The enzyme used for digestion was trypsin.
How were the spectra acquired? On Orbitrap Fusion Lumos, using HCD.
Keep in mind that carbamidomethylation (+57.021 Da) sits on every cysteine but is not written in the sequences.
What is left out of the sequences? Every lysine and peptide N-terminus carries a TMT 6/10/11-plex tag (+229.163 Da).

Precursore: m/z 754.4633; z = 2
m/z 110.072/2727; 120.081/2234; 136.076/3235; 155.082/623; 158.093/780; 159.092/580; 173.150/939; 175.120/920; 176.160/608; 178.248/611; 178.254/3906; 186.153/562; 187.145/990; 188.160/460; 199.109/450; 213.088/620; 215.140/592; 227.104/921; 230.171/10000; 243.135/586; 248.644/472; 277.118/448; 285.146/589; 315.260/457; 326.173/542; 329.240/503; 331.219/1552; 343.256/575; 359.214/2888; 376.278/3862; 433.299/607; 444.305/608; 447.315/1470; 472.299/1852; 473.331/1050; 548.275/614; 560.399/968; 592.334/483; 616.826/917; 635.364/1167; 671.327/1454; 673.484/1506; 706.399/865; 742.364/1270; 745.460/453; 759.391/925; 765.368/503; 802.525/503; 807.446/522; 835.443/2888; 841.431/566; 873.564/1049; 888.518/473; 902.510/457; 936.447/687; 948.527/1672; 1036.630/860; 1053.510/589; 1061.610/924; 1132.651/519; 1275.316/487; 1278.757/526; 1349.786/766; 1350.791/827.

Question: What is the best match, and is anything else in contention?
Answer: {"EIYAELLAK": "secure, 99%"}

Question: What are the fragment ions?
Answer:
136.076 → imm(Y)
230.171 → cleaved tag
331.219 → a(1)
359.214 → b(1)
376.278 → y(1)
444.305 → a(2)
447.315 → y(2)
472.299 → b(2)
560.399 → y(3)
635.364 → b(3)
673.484 → y(4)
706.399 → b(4)
745.460 → prec-H2O^2
802.525 → y(5)
807.446 → a(5)
835.443 → b(5)
873.564 → y(6)
948.527 → b(6)
1036.630 → y(7)
1061.610 → b(7)
1132.651 → b(8)

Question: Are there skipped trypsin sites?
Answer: None.

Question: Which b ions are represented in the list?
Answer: b1, b2, b3, b4, b5, b6, b7 and b8.